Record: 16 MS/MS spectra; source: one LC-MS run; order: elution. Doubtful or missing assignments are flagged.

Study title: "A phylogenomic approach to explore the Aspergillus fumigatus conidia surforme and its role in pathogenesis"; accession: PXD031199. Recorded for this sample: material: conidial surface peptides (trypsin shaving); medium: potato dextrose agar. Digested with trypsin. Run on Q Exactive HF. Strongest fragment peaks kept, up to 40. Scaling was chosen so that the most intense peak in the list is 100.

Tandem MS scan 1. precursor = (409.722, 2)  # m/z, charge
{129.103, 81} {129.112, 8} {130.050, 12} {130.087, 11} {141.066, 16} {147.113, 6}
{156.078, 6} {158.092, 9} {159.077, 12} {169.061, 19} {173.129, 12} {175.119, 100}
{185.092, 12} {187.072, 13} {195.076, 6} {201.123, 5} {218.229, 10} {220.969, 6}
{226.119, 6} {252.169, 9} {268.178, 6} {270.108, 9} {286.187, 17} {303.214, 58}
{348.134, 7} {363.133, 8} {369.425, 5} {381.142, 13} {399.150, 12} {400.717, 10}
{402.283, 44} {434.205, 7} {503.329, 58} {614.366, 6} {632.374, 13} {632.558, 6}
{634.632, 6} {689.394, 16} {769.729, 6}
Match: EGETVKR
Assignment confidence: very likely
Other possibilities: none close
Labelled peaks:
{129.103, 81}(unassigned) {129.112, 8}(immonium R) {130.050, 12}(unassigned) {130.087, 11}(unassigned) {141.066, 16}(unassigned) {147.113, 6}(unassigned)
{156.078, 6}(unassigned) {158.092, 9}(y1-NH3) {159.077, 12}(a2) {169.061, 19}(b2-H2O) {173.129, 12}(internal TV-CO) {175.119, 100}(y1)
{185.092, 12}(unassigned) {187.072, 13}(b2) {195.076, 6}(unassigned) {201.123, 5}(internal TV) {218.229, 10}(unassigned) {220.969, 6}(unassigned)
{226.119, 6}(unassigned) {252.169, 9}(y4^2) {268.178, 6}(unassigned) {270.108, 9}(unassigned) {286.187, 17}(y2-NH3) {303.214, 58}(y2)
{348.134, 7}(unassigned) {363.133, 8}(unassigned) {369.425, 5}(unassigned) {381.142, 13}(unassigned) {399.150, 12}(b4-H2O) {400.717, 10}(p-H2O^2)
{402.283, 44}(y3) {434.205, 7}(unassigned) {503.329, 58}(y4) {614.366, 6}(y5-H2O) {632.374, 13}(y5) {632.558, 6}(unassigned)
{634.632, 6}(unassigned) {689.394, 16}(y6) {769.729, 6}(unassigned)

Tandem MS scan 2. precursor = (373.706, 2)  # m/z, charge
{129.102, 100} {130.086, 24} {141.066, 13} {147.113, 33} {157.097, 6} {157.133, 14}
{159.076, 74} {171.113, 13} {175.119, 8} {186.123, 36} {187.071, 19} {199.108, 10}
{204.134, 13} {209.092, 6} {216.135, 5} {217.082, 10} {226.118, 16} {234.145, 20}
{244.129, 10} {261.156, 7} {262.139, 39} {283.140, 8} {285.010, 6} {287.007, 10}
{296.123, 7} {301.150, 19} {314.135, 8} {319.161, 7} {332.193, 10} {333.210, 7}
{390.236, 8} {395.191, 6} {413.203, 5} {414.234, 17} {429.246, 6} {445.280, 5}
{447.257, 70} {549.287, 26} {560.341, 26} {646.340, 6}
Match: DAIGKDK
Assignment confidence: very likely
Other possibilities: none close
Labelled peaks:
{129.102, 100}(y1-H2O) {130.086, 24}(y1-NH3) {141.066, 13}(unassigned) {147.113, 33}(y1) {157.097, 6}(unassigned) {157.133, 14}(unassigned)
{159.076, 74}(a2) {171.113, 13}(internal IG) {175.119, 8}(unassigned) {186.123, 36}(internal GK) {187.071, 19}(b2) {199.108, 10}(unassigned)
{204.134, 13}(unassigned) {209.092, 6}(unassigned) {216.135, 5}(unassigned) {217.082, 10}(unassigned) {226.118, 16}(unassigned) {234.145, 20}(unassigned)
{244.129, 10}(y2-H2O) {261.156, 7}(unassigned) {262.139, 39}(y2) {283.140, 8}(unassigned) {285.010, 6}(unassigned) {287.007, 10}(unassigned)
{296.123, 7}(unassigned) {301.150, 19}(internal GKD) {314.135, 8}(unassigned) {319.161, 7}(unassigned) {332.193, 10}(unassigned) {333.210, 7}(unassigned)
{390.236, 8}(y3) {395.191, 6}(unassigned) {413.203, 5}(unassigned) {414.234, 17}(internal IGKD) {429.246, 6}(y4-H2O) {445.280, 5}(unassigned)
{447.257, 70}(y4) {549.287, 26}(unassigned) {560.341, 26}(y5) {646.340, 6}(unassigned)

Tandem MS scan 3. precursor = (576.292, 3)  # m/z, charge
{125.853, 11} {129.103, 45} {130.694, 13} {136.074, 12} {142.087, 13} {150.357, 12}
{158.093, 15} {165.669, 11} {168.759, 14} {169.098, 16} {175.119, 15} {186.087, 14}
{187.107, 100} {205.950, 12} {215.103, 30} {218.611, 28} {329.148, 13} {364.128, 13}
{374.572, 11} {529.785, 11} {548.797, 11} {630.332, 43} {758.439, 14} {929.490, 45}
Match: DVNAAGNGVGNKGNANVR
Assignment confidence: very likely
Other possibilities: none close
Labelled peaks:
{125.853, 11}(unassigned) {129.103, 45}(unassigned) {130.694, 13}(unassigned) {136.074, 12}(unassigned) {142.087, 13}(unassigned) {150.357, 12}(unassigned)
{158.093, 15}(y1-NH3) {165.669, 11}(unassigned) {168.759, 14}(unassigned) {169.098, 16}(unassigned) {175.119, 15}(y1) {186.087, 14}(internal NA)
{187.107, 100}(a2) {205.950, 12}(unassigned) {215.103, 30}(b2) {218.611, 28}(unassigned) {329.148, 13}(b3) {364.128, 13}(unassigned)
{374.572, 11}(unassigned) {529.785, 11}(unassigned) {548.797, 11}(unassigned) {630.332, 43}(y6) {758.439, 14}(unassigned) {929.490, 45}(y9)

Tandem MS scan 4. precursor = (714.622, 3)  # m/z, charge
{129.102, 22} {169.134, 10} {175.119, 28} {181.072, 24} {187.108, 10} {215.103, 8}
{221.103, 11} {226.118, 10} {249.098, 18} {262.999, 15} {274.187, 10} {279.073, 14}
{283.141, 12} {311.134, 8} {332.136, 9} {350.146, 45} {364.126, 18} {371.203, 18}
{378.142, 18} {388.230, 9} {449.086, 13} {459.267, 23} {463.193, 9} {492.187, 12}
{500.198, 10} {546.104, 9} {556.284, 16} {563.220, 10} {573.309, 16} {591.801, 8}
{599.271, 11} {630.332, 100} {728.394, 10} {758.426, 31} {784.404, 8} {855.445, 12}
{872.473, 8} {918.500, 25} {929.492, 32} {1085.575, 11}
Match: unassigned

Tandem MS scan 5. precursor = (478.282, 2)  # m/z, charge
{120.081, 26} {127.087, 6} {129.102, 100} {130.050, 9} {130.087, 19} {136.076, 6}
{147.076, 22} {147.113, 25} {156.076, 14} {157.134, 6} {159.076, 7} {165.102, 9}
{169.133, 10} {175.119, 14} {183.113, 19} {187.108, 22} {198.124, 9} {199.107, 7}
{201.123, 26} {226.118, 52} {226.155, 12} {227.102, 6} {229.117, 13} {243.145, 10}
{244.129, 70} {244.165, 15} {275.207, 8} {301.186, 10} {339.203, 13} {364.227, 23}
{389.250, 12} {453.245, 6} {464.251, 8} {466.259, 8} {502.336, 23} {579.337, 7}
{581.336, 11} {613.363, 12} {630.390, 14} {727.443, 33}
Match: LDPQLNKK
Assignment confidence: very likely
Other possibilities: none close
Labelled peaks:
{120.081, 26}(unassigned) {127.087, 6}(unassigned) {129.102, 100}(y1-H2O) {130.050, 9}(unassigned) {130.087, 19}(y1-NH3) {136.076, 6}(unassigned)
{147.076, 22}(unassigned) {147.113, 25}(y1) {156.076, 14}(unassigned) {157.134, 6}(unassigned) {159.076, 7}(unassigned) {165.102, 9}(unassigned)
{169.133, 10}(unassigned) {175.119, 14}(unassigned) {183.113, 19}(unassigned) {187.108, 22}(unassigned) {198.124, 9}(unassigned) {199.107, 7}(unassigned)
{201.123, 26}(a2) {226.118, 52}(unassigned) {226.155, 12}(unassigned) {227.102, 6}(unassigned) {229.117, 13}(b2) {243.145, 10}(unassigned)
{244.129, 70}(unassigned) {244.165, 15}(unassigned) {275.207, 8}(y2) {301.186, 10}(unassigned) {339.203, 13}(internal PQL) {364.227, 23}(y6^2)
{389.250, 12}(y3) {453.245, 6}(internal PQLN) {464.251, 8}(unassigned) {466.259, 8}(unassigned) {502.336, 23}(y4) {579.337, 7}(unassigned)
{581.336, 11}(internal PQLNK) {613.363, 12}(y5-NH3) {630.390, 14}(y5) {727.443, 33}(y6)

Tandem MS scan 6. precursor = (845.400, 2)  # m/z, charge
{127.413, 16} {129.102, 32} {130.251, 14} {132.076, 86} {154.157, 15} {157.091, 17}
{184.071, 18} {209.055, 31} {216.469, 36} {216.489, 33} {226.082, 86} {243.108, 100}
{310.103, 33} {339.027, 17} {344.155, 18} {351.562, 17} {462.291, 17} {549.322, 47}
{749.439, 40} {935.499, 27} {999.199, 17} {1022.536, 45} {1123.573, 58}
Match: unassigned

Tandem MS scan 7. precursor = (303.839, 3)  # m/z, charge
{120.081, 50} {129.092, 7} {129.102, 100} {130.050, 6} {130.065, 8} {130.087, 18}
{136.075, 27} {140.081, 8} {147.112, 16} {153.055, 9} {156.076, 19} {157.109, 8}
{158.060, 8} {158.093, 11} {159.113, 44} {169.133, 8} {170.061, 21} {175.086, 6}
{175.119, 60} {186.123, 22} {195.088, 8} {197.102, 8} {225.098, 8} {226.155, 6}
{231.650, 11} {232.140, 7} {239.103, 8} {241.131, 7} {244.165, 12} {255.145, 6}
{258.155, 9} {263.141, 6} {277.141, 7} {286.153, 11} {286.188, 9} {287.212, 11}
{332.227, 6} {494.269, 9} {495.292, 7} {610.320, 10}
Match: unknown

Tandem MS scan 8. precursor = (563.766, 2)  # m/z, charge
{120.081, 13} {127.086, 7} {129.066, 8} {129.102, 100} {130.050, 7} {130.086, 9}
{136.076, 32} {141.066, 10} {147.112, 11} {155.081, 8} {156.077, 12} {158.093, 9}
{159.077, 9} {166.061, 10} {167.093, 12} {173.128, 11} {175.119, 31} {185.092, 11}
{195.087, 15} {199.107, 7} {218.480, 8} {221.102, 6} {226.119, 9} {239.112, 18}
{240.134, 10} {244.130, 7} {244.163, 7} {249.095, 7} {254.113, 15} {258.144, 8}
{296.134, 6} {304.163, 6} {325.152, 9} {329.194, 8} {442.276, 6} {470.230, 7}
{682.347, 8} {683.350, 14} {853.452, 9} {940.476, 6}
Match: no confident match

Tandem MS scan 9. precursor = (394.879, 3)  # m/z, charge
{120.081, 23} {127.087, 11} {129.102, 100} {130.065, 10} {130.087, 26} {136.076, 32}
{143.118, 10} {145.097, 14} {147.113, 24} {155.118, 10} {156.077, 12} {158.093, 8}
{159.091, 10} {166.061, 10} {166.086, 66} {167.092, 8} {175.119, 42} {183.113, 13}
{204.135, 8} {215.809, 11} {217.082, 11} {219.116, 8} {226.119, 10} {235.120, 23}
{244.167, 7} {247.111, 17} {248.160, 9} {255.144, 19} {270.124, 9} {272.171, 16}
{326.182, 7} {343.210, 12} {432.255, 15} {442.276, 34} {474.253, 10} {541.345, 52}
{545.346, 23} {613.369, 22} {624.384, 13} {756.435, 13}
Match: none found

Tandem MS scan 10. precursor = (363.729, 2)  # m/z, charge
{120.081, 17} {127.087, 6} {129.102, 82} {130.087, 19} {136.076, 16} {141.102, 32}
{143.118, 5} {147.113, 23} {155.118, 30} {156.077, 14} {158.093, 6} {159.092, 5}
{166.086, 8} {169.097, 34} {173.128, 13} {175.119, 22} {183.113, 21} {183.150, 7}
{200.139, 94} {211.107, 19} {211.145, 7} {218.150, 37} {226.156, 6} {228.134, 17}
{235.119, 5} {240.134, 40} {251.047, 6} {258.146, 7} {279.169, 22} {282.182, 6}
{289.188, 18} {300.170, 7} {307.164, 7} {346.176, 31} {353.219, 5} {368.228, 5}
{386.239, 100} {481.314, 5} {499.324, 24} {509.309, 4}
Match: NIIPAAK
Assignment confidence: very likely
Other possibilities: none close
Labelled peaks:
{120.081, 17}(unassigned) {127.087, 6}(unassigned) {129.102, 82}(y1-H2O) {130.087, 19}(y1-NH3) {136.076, 16}(unassigned) {141.102, 32}(internal PA-CO)
{143.118, 5}(unassigned) {147.113, 23}(y1) {155.118, 30}(unassigned) {156.077, 14}(unassigned) {158.093, 6}(unassigned) {159.092, 5}(unassigned)
{166.086, 8}(unassigned) {169.097, 34}(internal PA) {173.128, 13}(unassigned) {175.119, 22}(unassigned) {183.113, 21}(unassigned) {183.150, 7}(internal IP-CO)
{200.139, 94}(a2) {211.107, 19}(b2-NH3) {211.145, 7}(internal IP) {218.150, 37}(y2) {226.156, 6}(unassigned) {228.134, 17}(b2)
{235.119, 5}(unassigned) {240.134, 40}(internal PAA) {251.047, 6}(unassigned) {258.146, 7}(unassigned) {279.169, 22}(unassigned) {282.182, 6}(internal IPA)
{289.188, 18}(y3) {300.170, 7}(unassigned) {307.164, 7}(unassigned) {346.176, 31}(unassigned) {353.219, 5}(internal IPAA) {368.228, 5}(y4-H2O)
{386.239, 100}(y4) {481.314, 5}(a5) {499.324, 24}(y5) {509.309, 4}(b5)

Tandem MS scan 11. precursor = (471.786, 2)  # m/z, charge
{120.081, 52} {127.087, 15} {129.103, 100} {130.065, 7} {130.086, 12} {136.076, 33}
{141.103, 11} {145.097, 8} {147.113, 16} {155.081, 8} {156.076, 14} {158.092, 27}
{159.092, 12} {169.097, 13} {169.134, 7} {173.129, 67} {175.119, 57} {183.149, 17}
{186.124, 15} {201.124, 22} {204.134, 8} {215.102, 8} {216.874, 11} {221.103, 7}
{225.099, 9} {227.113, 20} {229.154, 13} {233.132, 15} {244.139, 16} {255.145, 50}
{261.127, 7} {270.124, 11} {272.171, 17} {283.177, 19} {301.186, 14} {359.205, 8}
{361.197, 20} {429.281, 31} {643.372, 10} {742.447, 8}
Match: none found

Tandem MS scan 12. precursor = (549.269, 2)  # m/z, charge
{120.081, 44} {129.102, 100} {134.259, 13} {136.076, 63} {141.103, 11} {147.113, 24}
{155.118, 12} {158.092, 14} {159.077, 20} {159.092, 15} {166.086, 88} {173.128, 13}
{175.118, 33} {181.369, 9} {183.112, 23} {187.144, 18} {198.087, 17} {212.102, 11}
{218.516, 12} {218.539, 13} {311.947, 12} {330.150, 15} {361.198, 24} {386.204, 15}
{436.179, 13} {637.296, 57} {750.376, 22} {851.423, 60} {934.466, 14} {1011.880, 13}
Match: unidentified

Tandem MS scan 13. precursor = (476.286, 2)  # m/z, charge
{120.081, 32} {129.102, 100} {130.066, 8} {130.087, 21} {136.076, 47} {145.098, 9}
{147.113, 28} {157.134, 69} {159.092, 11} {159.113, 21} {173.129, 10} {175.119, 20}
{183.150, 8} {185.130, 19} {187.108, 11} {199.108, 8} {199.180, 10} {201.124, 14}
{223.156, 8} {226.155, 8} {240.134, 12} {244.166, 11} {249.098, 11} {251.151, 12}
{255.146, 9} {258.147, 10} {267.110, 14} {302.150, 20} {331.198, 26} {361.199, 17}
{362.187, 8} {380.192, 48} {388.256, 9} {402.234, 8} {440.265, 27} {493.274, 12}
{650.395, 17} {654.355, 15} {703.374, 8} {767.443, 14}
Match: ALIEHIQK
Assignment confidence: likely
Other possibilities: none close
Labelled peaks:
{120.081, 32}(unassigned) {129.102, 100}(y1-H2O) {130.066, 8}(unassigned) {130.087, 21}(y1-NH3) {136.076, 47}(unassigned) {145.098, 9}(unassigned)
{147.113, 28}(y1) {157.134, 69}(a2) {159.092, 11}(unassigned) {159.113, 21}(unassigned) {173.129, 10}(unassigned) {175.119, 20}(unassigned)
{183.150, 8}(unassigned) {185.130, 19}(b2) {187.108, 11}(unassigned) {199.108, 8}(unassigned) {199.180, 10}(unassigned) {201.124, 14}(unassigned)
{223.156, 8}(unassigned) {226.155, 8}(unassigned) {240.134, 12}(unassigned) {244.166, 11}(unassigned) {249.098, 11}(unassigned) {251.151, 12}(unassigned)
{255.146, 9}(unassigned) {258.147, 10}(y2-NH3) {267.110, 14}(unassigned) {302.150, 20}(unassigned) {331.198, 26}(unassigned) {361.199, 17}(unassigned)
{362.187, 8}(unassigned) {380.192, 48}(internal IEH) {388.256, 9}(y3) {402.234, 8}(unassigned) {440.265, 27}(unassigned) {493.274, 12}(internal LIEH)
{650.395, 17}(unassigned) {654.355, 15}(y5) {703.374, 8}(unassigned) {767.443, 14}(y6)

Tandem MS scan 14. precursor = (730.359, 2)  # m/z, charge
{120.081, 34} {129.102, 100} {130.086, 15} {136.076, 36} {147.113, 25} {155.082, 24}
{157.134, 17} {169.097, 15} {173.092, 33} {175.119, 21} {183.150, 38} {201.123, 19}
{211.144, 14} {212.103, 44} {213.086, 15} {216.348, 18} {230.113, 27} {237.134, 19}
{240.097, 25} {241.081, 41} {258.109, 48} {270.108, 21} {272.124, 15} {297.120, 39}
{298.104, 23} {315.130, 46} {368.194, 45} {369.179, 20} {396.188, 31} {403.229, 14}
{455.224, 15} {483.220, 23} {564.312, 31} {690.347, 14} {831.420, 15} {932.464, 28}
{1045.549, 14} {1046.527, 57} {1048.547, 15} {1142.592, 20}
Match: KGNNNTDLQAQEK
Assignment confidence: likely
Other possibilities: none close
Labelled peaks:
{120.081, 34}(unassigned) {129.102, 100}(y1-H2O) {130.086, 15}(y1-NH3) {136.076, 36}(unassigned) {147.113, 25}(y1) {155.082, 24}(unassigned)
{157.134, 17}(unassigned) {169.097, 15}(b2-NH3) {173.092, 33}(unassigned) {175.119, 21}(unassigned) {183.150, 38}(unassigned) {201.123, 19}(unassigned)
{211.144, 14}(unassigned) {212.103, 44}(unassigned) {213.086, 15}(unassigned) {216.348, 18}(unassigned) {230.113, 27}(unassigned) {237.134, 19}(unassigned)
{240.097, 25}(unassigned) {241.081, 41}(unassigned) {258.109, 48}(unassigned) {270.108, 21}(unassigned) {272.124, 15}(unassigned) {297.120, 39}(unassigned)
{298.104, 23}(unassigned) {315.130, 46}(unassigned) {368.194, 45}(unassigned) {369.179, 20}(unassigned) {396.188, 31}(unassigned) {403.229, 14}(unassigned)
{455.224, 15}(unassigned) {483.220, 23}(unassigned) {564.312, 31}(unassigned) {690.347, 14}(unassigned) {831.420, 15}(y7) {932.464, 28}(y8)
{1045.549, 14}(unassigned) {1046.527, 57}(y9) {1048.547, 15}(unassigned) {1142.592, 20}(unassigned)

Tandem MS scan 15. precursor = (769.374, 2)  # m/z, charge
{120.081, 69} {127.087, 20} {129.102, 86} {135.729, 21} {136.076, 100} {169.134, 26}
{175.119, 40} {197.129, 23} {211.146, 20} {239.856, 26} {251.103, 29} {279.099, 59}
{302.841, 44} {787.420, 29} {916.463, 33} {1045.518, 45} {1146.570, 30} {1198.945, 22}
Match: YDLTEEEALELGR
Assignment confidence: very likely
Other possibilities: none close
Labelled peaks:
{120.081, 69}(unassigned) {127.087, 20}(unassigned) {129.102, 86}(unassigned) {135.729, 21}(unassigned) {136.076, 100}(immonium Y) {169.134, 26}(unassigned)
{175.119, 40}(y1) {197.129, 23}(unassigned) {211.146, 20}(unassigned) {239.856, 26}(unassigned) {251.103, 29}(a2) {279.099, 59}(b2)
{302.841, 44}(unassigned) {787.420, 29}(y7) {916.463, 33}(y8) {1045.518, 45}(y9) {1146.570, 30}(y10) {1198.945, 22}(unassigned)

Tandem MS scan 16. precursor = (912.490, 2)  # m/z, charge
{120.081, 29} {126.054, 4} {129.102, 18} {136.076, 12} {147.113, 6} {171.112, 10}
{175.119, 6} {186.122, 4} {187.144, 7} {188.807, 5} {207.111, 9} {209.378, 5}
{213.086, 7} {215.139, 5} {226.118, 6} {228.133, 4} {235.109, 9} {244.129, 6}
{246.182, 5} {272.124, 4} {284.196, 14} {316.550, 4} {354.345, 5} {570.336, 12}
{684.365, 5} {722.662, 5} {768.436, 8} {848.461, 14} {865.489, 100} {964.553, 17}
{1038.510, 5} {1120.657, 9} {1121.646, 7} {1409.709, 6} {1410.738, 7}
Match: IGLMSSDGVVPPTPAINR
Assignment confidence: very likely
Other possibilities: none close
Labelled peaks:
{120.081, 29}(unassigned) {126.054, 4}(unassigned) {129.102, 18}(unassigned) {136.076, 12}(unassigned) {147.113, 6}(unassigned) {171.112, 10}(b2)
{175.119, 6}(y1) {186.122, 4}(unassigned) {187.144, 7}(unassigned) {188.807, 5}(unassigned) {207.111, 9}(unassigned) {209.378, 5}(unassigned)
{213.086, 7}(unassigned) {215.139, 5}(unassigned) {226.118, 6}(unassigned) {228.133, 4}(internal IN) {235.109, 9}(unassigned) {244.129, 6}(unassigned)
{246.182, 5}(unassigned) {272.124, 4}(internal DGV) {284.196, 14}(b3) {316.550, 4}(unassigned) {354.345, 5}(unassigned) {570.336, 12}(y5)
{684.365, 5}(unassigned) {722.662, 5}(unassigned) {768.436, 8}(y7) {848.461, 14}(y8-NH3) {865.489, 100}(y8) {964.553, 17}(y9)
{1038.510, 5}(unassigned) {1120.657, 9}(y11) {1121.646, 7}(unassigned) {1409.709, 6}(unassigned) {1410.738, 7}(unassigned)